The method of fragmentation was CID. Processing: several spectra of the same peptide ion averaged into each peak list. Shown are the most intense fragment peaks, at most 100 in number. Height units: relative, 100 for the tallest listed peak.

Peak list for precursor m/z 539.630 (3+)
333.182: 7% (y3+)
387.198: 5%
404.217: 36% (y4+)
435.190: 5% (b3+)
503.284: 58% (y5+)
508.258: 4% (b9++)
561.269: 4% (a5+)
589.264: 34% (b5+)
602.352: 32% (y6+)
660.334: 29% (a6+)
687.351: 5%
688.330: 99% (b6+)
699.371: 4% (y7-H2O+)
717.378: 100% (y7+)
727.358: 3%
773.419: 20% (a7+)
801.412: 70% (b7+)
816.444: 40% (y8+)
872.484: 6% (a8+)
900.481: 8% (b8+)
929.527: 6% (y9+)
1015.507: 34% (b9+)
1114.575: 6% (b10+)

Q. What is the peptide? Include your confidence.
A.
#1 DRYPGVLVDVVASAR (secure)

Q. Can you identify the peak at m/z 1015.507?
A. That's b9+ at m/z 1015.507, in other words the first 9 residues (DRYPGVLVD), charge 1+.

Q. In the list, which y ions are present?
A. y3, y4, y5, y6, y7, y8 and y9.

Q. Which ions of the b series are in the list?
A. b3, b5, b6, b7, b8, b9 and b10.